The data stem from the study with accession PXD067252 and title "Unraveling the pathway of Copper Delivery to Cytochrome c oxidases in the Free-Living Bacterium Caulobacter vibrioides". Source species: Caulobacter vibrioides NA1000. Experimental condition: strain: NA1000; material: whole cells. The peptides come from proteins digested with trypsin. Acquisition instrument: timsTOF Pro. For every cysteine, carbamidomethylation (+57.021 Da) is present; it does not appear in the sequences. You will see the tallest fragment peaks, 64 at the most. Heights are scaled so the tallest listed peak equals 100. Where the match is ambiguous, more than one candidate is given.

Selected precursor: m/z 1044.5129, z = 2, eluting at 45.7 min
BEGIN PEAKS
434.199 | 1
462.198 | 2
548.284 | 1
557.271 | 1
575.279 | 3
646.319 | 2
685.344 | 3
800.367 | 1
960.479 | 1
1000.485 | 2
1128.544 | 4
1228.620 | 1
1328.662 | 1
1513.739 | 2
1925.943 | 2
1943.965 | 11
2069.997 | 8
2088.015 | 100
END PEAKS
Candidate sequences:
  GSPGYIANTVGASIDHELMR, probability 99%
Elemental formula: C89H142N26O30S | Theoretical neutral mass: 2087.0106 Da | Precursor mass error: +0.3 ppm | Explained intensity: 94% | Backbone bonds with an ion: 10 of 19 | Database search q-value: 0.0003 | Protein match: Beta-barrel porin type 2 (CCNA_00162, A0A0H3C3X1) | Species: Caulobacter vibrioides | Termini: one end was not made by the enzyme | Stretches of unproven order: G1-S2, P3-Y5, T9-V10, G11-A12, S13-I14, E17-R20
Identified fragments:
ion	m/z
a5+	434.199
b5+	462.198
y4+	548.284
b6-H2O+	557.271
b6+	575.279
b7+	646.319
y5+	685.344
y6+	800.367
b10+	960.479
y8+	1000.485
y10+	1128.544
y12+	1328.662
y14+	1513.739
y18-H2O+	1925.943
y18+	1943.965
precursor+	2088.015